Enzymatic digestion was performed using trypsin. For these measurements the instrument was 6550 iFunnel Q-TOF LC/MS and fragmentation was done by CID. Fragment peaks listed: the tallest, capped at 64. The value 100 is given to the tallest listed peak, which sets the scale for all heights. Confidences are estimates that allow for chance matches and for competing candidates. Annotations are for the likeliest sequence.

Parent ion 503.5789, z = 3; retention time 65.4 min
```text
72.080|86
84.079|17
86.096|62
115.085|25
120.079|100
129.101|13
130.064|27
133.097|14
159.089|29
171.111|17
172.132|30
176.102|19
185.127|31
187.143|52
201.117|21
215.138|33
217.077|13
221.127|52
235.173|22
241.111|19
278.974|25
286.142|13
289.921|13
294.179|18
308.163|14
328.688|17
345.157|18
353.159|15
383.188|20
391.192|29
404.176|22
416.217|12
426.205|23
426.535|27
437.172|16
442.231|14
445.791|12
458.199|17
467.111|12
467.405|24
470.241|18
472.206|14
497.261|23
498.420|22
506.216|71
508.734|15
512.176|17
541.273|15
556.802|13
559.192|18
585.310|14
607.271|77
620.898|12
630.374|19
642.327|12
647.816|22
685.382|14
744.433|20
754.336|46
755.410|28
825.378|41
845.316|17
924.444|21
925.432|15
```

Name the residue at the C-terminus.
R = arginine.

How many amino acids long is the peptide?
13 residues in total.

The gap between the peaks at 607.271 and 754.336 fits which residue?
The spacing comes out at 147.065. That corresponds to phenylalanine (F), residue mass 147.068.

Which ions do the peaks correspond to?
120.079: imm. F; 72.080: imm. V; 607.271: y5; 506.216: y4; 86.096: imm. L/I; 187.143: a2; 754.336: y6; 825.378: y7; 215.138: b2; 159.089: imm. W; 391.192: y3; 755.410: b7; 647.816: y11++; 924.444: y8; 470.241: int. PSWV; 294.179: b3-H2O; 585.310: b5; 286.142: int. TPS

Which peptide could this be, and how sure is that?
ITPSWVAFTDSER - very likely

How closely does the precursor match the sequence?
Against the calculated m/z of 503.5842, the error is -10.5 ppm.

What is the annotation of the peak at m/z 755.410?
It is b7 at m/z 755.410: the first 7 residues (ITPSWVA), charge 1+.